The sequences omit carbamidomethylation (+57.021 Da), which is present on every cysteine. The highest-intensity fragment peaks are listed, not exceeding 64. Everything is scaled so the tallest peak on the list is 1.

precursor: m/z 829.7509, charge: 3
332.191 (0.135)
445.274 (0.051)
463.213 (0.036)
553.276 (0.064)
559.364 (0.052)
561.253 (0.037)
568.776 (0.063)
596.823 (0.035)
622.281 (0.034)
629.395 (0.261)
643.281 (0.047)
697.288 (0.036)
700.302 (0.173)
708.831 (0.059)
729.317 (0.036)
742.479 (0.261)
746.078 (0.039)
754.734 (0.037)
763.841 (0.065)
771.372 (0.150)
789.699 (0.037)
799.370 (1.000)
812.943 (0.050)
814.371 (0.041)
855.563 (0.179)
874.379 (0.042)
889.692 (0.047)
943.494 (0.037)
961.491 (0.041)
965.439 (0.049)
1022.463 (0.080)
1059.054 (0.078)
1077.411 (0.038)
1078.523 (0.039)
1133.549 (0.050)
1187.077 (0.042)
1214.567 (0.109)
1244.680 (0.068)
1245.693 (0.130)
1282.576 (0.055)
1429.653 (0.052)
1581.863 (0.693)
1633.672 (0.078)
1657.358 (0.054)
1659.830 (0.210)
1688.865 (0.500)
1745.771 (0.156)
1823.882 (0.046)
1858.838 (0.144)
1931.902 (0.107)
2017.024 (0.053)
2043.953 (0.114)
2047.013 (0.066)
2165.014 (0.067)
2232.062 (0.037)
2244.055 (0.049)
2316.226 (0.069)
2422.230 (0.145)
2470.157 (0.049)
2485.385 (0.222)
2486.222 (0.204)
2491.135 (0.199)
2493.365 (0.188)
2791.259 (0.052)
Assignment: AEHSFAGVP[Oxidation]CGIM[Oxidation]DQLIALLGQK
Certainty: toss-up, 40%
Close rivals: none in contention
Neutral mass: 2486.231 Da
Ion assignments: 332.191 (y3) | 445.274 (y4) | 629.395 (y6) | 742.479 (y7) | 855.563 (y8) | 1245.693 (y11) | 1688.865 (y15) | 643.281 (b6) | 700.302 (b7) | 799.370 (b8) | 1858.838 (b17) | 965.439 (b18^2) | 1078.523 (b20^2) | 771.372 (a8)

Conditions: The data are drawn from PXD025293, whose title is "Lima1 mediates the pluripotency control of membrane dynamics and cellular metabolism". Origin (species): Mus musculus. The study examines the role of Lima1 in mouse embryos and pluripotent stem cells, including its control by the naive pluripotency circuit and its function in membrane blebbing and mitochondrial energetics. This proteomics dataset identifies potential Lima1 interactors by proximity-dependent biotinylation followed by enrichment of biotinylated peptides. Sample details: treatment: proximity-dependent biotinylation of Lima1 interactors; extract: anti-biotin antibody enrichment of biotinylated peptides. Digestion of the proteins employed trypsin. Instrument: timsTOF Pro. Multiply charged fragments may be listed at their singly charged m/z, since the data were charge-deconvoluted.